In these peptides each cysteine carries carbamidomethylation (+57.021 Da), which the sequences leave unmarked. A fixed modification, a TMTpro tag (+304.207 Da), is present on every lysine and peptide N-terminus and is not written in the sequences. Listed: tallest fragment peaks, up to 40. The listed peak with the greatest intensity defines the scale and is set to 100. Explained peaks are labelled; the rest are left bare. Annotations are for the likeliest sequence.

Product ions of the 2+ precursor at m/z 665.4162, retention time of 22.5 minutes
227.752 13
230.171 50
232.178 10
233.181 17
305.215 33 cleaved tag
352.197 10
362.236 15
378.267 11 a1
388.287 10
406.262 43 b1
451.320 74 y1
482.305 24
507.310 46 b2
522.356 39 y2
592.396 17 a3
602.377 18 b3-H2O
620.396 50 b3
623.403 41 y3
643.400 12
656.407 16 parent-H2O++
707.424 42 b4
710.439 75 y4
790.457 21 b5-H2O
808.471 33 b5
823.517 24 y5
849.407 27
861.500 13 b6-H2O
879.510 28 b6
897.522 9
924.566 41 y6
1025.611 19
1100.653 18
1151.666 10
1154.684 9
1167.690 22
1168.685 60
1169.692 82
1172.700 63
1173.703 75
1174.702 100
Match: TTLSTAK
Estimated confidence: very strong
Monoisotopic mass: 1328.8161 Da
Mass error: +1.3 ppm
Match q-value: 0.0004
Organism: Homo sapiens
Measured neutral mass: 1328.818 Da
Stretches of unproven order: none

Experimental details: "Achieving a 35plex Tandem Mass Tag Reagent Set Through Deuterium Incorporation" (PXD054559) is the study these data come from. Species sampled: Homo sapiens. Experimental condition: material: cells. For digestion, trypsin was used. Peptides were fragmented with HCD.